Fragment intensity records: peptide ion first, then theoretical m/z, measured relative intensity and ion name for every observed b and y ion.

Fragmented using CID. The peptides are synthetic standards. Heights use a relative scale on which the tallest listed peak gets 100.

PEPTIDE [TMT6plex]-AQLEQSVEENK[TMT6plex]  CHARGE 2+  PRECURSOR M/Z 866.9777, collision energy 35
301.2073	28	b1+
376.2757	49	y1+
429.2659	62	b2+
490.3187	61	y2+
531.7851	2	y7++
542.3500	45	b3+
596.3064	1	y8++
619.3613	76	y3+
652.8484	1	y9++
671.3926	100	b4+
716.8777	4	y10++
748.4039	67	y4+
799.4511	64	b5+
847.4723	32	y5+
886.4832	36	b6+
934.5043	66	y6+
985.5516	26	b7+
1062.5629	53	y7+
1114.5941	69	b8+
1191.6055	62	y8+
1243.6367	62	b9+
1304.6896	45	y9+
1357.6797	34	b10+
1432.7480	26	y10+

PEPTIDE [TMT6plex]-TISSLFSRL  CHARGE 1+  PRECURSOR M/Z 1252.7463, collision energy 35
444.3019	8	b2+
522.3035	5	y4+
531.3340	11	b3+
618.3660	19	b4+
635.3875	6	y5+
722.4196	10	y6+
731.4501	42	b5+
809.4516	5	y7+
878.5185	47	b6+
922.5356	9	y8+
965.5505	21	b7+
1121.6516	100	b8+

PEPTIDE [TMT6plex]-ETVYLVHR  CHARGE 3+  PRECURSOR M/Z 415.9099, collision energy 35
156.5926	5	y2++
175.1190	17	y1+
206.1268	12	y3++
262.6688	26	y4++
312.1779	48	y2+
344.2005	77	y5++
359.2128	8	b1+
393.7347	11	y6++
411.2463	81	y3+
444.2585	3	y7++
460.2605	26	b2+
524.3303	63	y4+
536.3054	16	b7++
559.3289	100	b3+
687.3937	24	y5+
722.3922	64	b4+
835.4763	18	b5+
934.5447	3	b6+

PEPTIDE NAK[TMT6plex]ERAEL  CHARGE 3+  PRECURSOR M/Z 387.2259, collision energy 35
132.1019	10	y1+
186.0873	16	b2+
244.6450	1	y4++
261.1445	2	y2+
272.1762	17	b3++
309.1663	64	y5++
332.1816	6	y3+
336.6975	45	b4++
414.7481	14	b5++
450.2667	13	b6++
487.7953	49	y6++
488.2827	30	y4+
514.7880	100	b7++
523.3138	13	y7++
543.3452	13	b3+
617.3253	22	y5+

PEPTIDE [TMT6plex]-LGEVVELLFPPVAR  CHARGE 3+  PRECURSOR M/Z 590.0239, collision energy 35
270.1686	11	y5++
343.2543	4	b1+
343.7029	4	y6++
400.2757	4	b2+
442.2773	9	y4+
456.7869	4	y8++
521.3082	2	y9++
529.3184	7	b3+
539.3300	100	y5+
570.8424	11	y10++
620.3766	4	y11++
628.3867	2	b4+
684.8979	4	y12++
686.3984	73	y6+
727.4551	2	b5+
799.4825	11	y7+
856.4977	9	b6+
969.5818	16	b7+
1082.6659	9	b8+
1229.7343	4	b9+

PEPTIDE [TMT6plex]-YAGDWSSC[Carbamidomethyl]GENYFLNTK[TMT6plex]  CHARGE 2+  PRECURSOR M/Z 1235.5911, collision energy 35
376.2757	6	y1+
393.2336	9	b1+
464.2707	9	b2+
477.3234	12	y2+
521.2921	5	b3+
591.3663	21	y3+
636.3190	100	b4+
704.4504	20	y4+
822.3984	15	b5+
851.5188	23	y5+
909.4304	17	b6+
996.4624	10	b7+
1014.5822	19	y6+
1128.6251	30	y7+
1156.4930	11	b8+
1213.5145	11	b9+
1257.6677	4	y8+
1314.6891	22	y9+
1342.5571	19	b10+
1456.6001	15	b11+
1474.7197	14	y10+
1561.7518	19	y11+
1619.6633	15	b12+
1648.7838	19	y12+
1766.7318	14	b13+
1834.8632	54	y13+
1879.8159	13	b14+
1949.8901	2	y14+
1993.8588	8	b15+

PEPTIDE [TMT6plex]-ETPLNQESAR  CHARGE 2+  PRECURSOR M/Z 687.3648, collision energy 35
246.1561	3	y2+
333.1881	29	y3+
352.6697	4	y6++
359.2128	63	b1+
409.2118	2	y7++
457.7382	16	y8++
460.2605	61	b2+
462.2307	8	y4+
508.2620	4	y9++
557.3132	5	b3+
590.2892	12	y5+
670.3973	72	b4+
704.3322	11	y6+
784.4402	25	b5+
817.4163	6	y7+
912.4988	20	b6+
914.4690	100	y8+
1015.5167	60	y9+
1041.5414	43	b7+
1128.5735	16	b8+
1199.6106	18	b9+

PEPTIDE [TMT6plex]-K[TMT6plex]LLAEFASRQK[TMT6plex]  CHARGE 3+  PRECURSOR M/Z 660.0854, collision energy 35
294.2177	5	b1++
350.7597	7	b2++
376.2757	16	y1+
407.3018	14	b3++
442.8203	14	b4++
483.2901	100	y6++
504.3343	19	y2+
507.3416	26	b5++
547.8114	5	y7++
580.8758	23	b6++
583.3300	5	y8++
587.4281	9	b1+
616.3943	28	b7++
639.8720	58	y9++
696.4141	14	y10++
700.5121	5	b2+
737.9609	26	b9++
747.4675	9	y4+
801.9902	14	b10++
813.5963	5	b3+
818.5046	2	y5+
884.6334	7	b4+
965.5730	5	y6+
1013.6760	33	b5+
1094.6156	2	y7+
1160.7444	5	b6+
1165.6527	5	y8+
1278.7367	2	y9+

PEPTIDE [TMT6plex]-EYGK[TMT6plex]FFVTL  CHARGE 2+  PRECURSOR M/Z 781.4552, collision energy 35
359.2128	9	b1+
468.7814	10	b4++
522.2761	5	b2+
542.3156	16	b5++
579.2976	2	b3+
602.3524	19	y8++
615.8498	100	b6++
665.3840	60	b7++
715.9078	58	b8++
936.5555	3	b4+
983.6127	2	y6+
1040.6342	6	y7+
1083.6239	2	b5+
1203.6975	9	y8+
1230.6923	3	b6+
1329.7607	1	b7+

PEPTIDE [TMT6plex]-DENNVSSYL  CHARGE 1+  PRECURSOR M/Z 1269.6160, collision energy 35
474.2397	14	b2+
588.2827	17	b3+
702.3256	73	b4+
801.3940	100	b5+
888.4260	55	b6+
925.4261	1	y8+
975.4581	60	b7+
1138.5214	89	b8+

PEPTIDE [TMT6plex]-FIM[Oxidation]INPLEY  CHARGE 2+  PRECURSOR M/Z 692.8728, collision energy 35
311.1237	6	y2+
490.3227	6	b2+
521.2606	26	y4+
635.3035	6	y5+
637.3581	3	b3+
750.4421	14	b4+
864.4851	100	b5+
1074.6219	20	b7+